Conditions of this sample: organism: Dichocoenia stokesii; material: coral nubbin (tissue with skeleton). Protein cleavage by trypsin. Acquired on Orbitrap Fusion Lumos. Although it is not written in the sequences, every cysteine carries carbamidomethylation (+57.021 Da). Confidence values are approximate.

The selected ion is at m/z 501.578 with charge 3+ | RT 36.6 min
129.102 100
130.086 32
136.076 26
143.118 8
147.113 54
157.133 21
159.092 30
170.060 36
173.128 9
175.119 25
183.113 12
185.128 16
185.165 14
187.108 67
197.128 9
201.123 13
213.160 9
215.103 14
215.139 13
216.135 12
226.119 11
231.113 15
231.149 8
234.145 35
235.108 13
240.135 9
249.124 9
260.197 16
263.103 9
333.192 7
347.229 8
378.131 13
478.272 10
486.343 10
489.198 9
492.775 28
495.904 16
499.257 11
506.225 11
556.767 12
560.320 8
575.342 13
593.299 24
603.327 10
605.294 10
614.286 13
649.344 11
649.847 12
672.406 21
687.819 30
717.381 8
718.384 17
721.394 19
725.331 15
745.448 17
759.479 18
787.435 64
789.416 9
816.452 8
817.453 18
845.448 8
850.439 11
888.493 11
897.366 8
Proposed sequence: KFDDFEKDMISK
Conf.: 99%
Modifications: none; Chemical formula: C67H103N15O22S; Theoretical neutral mass: 1501.7123 Da; Explained intensity: 36%; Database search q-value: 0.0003; Neutral mass: 1501.712 Da; Residues the ladder does not order: none
Assigned peaks:
129.102	y1-H2O
130.086	y1-NH3
147.113	y1
216.135	y2-H2O
234.145	y2
347.229	y3
378.131	internal FDD
478.272	y4
489.198	b4-NH3
495.904	parent-NH3+++
499.257	y8++
506.225	b4
556.767	y9++
593.299	y5
614.286	y10++
687.819	y11++
721.394	y6
850.439	y7